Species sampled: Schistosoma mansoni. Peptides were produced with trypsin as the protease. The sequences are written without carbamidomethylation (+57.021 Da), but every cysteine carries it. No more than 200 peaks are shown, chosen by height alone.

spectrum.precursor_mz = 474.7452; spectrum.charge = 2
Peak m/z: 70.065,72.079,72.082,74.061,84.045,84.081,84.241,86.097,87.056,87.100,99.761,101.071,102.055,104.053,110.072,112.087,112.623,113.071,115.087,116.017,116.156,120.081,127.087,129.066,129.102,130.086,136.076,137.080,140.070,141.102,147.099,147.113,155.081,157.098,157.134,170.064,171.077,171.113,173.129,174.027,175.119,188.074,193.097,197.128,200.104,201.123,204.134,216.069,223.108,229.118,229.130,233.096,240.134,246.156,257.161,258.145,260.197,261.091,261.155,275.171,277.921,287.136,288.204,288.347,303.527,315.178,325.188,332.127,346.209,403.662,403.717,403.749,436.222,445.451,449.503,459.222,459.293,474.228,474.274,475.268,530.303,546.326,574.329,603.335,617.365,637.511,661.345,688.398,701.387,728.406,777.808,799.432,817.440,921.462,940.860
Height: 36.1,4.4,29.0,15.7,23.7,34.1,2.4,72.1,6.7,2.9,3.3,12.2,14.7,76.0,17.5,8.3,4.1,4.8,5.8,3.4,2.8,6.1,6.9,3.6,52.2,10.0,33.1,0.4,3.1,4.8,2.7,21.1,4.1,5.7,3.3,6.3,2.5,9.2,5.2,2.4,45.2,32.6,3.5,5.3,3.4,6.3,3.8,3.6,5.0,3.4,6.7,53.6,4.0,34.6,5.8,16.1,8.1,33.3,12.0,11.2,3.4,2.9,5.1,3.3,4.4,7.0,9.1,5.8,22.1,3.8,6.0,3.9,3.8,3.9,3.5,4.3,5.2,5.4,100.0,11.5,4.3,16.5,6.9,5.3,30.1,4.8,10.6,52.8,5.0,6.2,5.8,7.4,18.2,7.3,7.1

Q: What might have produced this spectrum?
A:
#1 MEAASLAQK (prob. 99%)

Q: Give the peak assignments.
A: 104.053 [M immonium], 86.097 [L/I immonium], 233.096 [a2], 688.398 [y7], 129.102 [y1-18], 84.081 [K-17 immonium], 261.091 [b2], 617.365 [y6], 84.045 [E-18 immonium], 346.209 [y3], 147.113 [y1], 817.440 [y8], 546.326 [y5], 258.145 [y2-17], 102.055 [E immonium], 101.071 [Q immonium], 275.171 [y2], 130.086 [y1-17], 799.432 [y8-18], 257.161 [y2-18], 332.127 [b3], 459.293 [y4], 87.100 [L/I immonium isotope]

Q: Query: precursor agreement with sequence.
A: m/z (calc) = 474.7446; error = +1.3 ppm.

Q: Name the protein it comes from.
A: VPS13C protein, putative (A0A5K4EB16), residues 1207 to 1215; the same sequence is also encoded elsewhere (other genes: 2).